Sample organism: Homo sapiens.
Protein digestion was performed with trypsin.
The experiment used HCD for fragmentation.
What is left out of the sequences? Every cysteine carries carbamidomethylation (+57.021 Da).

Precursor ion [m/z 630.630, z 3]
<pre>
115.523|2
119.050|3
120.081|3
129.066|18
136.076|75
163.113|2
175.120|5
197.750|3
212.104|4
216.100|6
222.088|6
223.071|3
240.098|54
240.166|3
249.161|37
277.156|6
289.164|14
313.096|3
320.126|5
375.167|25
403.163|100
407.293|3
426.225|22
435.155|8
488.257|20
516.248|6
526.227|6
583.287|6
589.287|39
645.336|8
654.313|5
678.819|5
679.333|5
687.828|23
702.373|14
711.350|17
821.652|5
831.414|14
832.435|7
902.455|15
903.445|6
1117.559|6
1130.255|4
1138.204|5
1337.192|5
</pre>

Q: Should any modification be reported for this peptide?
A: Yes, it has cyclisation to pyroglutamate on the N-terminus.

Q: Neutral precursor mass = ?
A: 1888.868 Da, where the mass equals 3 times (m/z − 1.00728).

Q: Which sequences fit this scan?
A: [Gln->pyro-Glu]-QQYIEQSQAEIYHNR
Reliability: firm, 99%

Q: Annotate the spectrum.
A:
y1 +R	175.120
y2 +N	289.164
y3 +H	426.225
y4 +Y	589.287
y5 +I	702.373
y6 +E	831.414
y7 +A	902.455
y11++	687.828
b2 +[Gln->pyro-Glu]-QQ	240.098
b3 +Y	403.163
b4 +I	516.248
y11-H2O++	678.819
b2-H2O	222.088
b2-NH3	223.071
a2	212.104
a3	375.167
int QS	216.100
int YI-CO	249.161
int YI	277.156
Imm-Y	136.076

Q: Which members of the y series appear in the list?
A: y1, y2, y3, y4, y5, y6, y7 and y11.